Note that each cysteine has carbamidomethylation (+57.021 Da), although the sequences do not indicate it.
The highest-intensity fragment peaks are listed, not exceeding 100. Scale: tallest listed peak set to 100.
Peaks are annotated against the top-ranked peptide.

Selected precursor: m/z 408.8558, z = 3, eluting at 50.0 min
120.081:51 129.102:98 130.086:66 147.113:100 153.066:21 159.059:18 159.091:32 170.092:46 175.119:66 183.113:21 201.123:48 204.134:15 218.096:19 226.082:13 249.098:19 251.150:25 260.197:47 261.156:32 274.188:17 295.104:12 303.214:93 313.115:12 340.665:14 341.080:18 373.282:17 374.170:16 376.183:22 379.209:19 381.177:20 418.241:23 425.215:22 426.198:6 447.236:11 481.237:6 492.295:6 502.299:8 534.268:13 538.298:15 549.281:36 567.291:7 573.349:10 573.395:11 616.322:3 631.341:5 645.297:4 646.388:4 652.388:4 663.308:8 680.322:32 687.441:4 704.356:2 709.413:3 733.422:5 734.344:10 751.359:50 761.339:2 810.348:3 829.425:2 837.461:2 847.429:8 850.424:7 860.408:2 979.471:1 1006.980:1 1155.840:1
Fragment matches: y1 +R (175.119), y2 +K (303.214), y3 +D (418.241), y4 +M (549.281), y5 +M (680.322), y5^2 (340.665), y6 +A (751.359), y6^2 (376.183), y7 +V (850.424), y8 +E (979.471), y8-H2O^2 (481.237), a2 (218.096)
Match: NMEVAMMDKR, confident, 99%
Monoisotopic mass: 1223.5461 Da
Precursor error: -0.4 ppm
Intensity explained: 28%
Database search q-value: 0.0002
Order taken from the database: N1-M2

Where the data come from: Species listed for the study: Homo sapiens and Mus musculus. The sample was digested using trypsin. Source instrument: Orbitrap Exploris 480.